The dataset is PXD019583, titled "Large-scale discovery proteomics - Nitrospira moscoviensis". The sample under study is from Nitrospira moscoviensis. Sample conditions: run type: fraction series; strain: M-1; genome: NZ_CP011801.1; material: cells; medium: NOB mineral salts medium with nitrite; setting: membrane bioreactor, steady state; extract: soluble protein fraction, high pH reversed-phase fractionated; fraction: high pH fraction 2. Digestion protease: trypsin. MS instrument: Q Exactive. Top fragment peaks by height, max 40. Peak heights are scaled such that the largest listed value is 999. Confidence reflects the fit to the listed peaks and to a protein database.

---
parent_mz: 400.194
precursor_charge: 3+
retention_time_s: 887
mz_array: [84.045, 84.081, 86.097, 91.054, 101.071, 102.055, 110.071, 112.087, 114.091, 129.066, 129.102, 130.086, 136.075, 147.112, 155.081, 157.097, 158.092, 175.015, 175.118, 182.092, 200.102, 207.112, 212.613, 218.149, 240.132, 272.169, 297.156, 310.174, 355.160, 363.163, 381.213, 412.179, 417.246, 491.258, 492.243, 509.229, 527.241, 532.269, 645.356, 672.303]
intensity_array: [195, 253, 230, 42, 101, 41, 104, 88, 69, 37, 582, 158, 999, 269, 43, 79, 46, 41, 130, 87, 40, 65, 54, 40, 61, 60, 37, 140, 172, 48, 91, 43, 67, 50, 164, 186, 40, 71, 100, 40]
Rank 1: EKDPGYQAYK (fairly high)
Modified residues: none | Molecular formula: C54H79N13O18 | Monoisotopic mass: 1197.5666 Da | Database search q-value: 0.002 | From protein: Uncharacterized protein (NITMOv2_1173, A0A0K2G9R6)
Peak identities: 84.05 is immonium E-18; 84.08 is immonium K-17; 101.07 is immonium Q; 102.06 is a(1); 129.10 is y(1)-18; 130.09 is y(1)-17; 136.08 is immonium Y; 147.11 is y(1); 155.08 is int(PG); 200.10 is int(QA); 240.13 is b(2)-18; 310.17 is y(2); 355.16 is b(3)-18; 381.21 is y(3); 491.26 is y(4)-18; 492.24 is y(4)-17; 509.23 is b(5)-18; 527.24 is b(5); 672.30 is b(6)-18